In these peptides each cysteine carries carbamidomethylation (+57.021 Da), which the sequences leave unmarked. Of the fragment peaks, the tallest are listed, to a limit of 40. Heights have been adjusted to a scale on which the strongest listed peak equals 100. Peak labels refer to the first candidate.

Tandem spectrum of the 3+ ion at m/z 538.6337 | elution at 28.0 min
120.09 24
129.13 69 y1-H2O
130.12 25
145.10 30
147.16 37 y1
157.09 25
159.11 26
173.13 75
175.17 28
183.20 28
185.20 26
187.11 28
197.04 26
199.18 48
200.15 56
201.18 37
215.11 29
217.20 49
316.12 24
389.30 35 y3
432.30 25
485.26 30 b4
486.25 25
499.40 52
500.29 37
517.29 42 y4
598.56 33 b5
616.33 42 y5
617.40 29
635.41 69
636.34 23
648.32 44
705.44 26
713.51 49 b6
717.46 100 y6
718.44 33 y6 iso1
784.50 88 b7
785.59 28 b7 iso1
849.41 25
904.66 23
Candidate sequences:
1. KENLIDAITVQNQK, 0.99
Mods: none
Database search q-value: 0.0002
Protein match: Protein GrpE 2 (grpE2, P57281)
Protein positions: 23-36
Precursor neutral mass: 1612.879 Da

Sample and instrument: The sample analysed here came from Buchnera aphidicola str. APS (Acyrthosiphon pisum). Sample details: strain: APS (symbiont of Acyrthosiphon pisum); material: Buchnera cells isolated from pea aphids; host: Acyrthosiphon pisum line LSR1, 4th instar. Peptides were produced with trypsin as the protease. Which instrument? Orbitrap Fusion. Fragments were measured at unit resolution, so match them within 0.5 m/z.